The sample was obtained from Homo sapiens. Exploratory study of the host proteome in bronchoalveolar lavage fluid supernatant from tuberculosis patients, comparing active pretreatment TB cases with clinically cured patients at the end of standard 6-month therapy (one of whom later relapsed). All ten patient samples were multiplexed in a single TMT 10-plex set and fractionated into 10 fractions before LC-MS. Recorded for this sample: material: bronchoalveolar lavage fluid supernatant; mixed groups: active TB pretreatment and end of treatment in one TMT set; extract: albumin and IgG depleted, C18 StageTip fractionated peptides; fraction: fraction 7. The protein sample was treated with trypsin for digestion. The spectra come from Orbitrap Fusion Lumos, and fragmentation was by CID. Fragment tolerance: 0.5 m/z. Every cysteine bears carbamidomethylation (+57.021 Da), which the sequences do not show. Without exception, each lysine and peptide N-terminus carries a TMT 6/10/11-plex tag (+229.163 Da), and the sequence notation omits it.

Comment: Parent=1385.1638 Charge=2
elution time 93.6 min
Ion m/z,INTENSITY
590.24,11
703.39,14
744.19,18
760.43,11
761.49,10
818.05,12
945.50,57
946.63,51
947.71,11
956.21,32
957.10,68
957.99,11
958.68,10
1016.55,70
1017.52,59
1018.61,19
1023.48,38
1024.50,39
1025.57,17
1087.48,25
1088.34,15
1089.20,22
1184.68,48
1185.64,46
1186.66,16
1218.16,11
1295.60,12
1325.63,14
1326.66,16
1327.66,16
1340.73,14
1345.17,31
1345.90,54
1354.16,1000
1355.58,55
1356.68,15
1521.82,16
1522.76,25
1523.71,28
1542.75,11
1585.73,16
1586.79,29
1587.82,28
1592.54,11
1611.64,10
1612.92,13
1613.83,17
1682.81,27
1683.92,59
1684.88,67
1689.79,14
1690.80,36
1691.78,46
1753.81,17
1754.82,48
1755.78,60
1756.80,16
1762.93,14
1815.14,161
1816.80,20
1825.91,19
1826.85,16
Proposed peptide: LSCIGGQAPAPVCAAPM[Oxidation]VFFDCR
Estimated confidence: fairly confident, 90%
Other possibilities: none in contention
Modifications: oxidation on M17 | Chemical formula: C117[13C]4H190N31[15N]O34S4 | Calculated monoisotopic mass: 2768.3110 Da | Precursor mass error: +0.8 ppm | Matched intensity: 11% | Bond coverage: 4 of 22 | Protein: Mucin-5AC (MUC5AC, P98088) | Protein's organism: Homo sapiens
Annotated peaks:
- 945.50: b7
- 1016.55: b8
- 1087.48: y8
- 1088.34: y8 13C
- 1184.68: b10
- 1522.76: b13-H2O
- 1523.71: b13-NH3
- 1682.81: b15